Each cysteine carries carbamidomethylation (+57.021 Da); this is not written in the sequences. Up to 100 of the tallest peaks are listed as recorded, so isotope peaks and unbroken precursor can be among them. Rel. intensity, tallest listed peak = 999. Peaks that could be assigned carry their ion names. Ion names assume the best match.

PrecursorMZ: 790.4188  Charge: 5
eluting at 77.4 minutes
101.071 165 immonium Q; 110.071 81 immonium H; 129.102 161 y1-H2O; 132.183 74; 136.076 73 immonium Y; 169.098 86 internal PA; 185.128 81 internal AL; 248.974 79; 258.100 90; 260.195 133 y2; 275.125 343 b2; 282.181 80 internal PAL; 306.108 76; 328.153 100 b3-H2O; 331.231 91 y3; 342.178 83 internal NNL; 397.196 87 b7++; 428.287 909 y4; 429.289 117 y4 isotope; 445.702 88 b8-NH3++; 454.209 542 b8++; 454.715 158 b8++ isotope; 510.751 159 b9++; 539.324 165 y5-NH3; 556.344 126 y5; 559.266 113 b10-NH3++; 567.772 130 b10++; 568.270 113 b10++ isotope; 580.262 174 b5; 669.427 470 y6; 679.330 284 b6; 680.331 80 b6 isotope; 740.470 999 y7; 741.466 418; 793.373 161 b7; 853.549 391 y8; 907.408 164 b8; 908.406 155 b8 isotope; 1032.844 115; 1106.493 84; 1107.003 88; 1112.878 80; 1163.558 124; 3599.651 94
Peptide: HHAAYVNNLNVTEEKYQEALAKGDVTAQIALQPALK - 0.90
Modified residues: none
Calculated mass: 3947.0541 Da
Intensity explained: 84%
Bond coverage: 14 of 35
Order not fixed by the main ion series: A3-Y5, V11-Q28, L35-K36

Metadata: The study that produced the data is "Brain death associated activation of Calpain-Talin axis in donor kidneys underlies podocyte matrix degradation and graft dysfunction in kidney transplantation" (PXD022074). The sample is from Homo sapiens. Experimental condition: run type: fraction series; material: kidney cortex biopsy, pooled; fraction: gel slice 20. The digesting enzyme was trypsin. Source instrument: Q Exactive HF.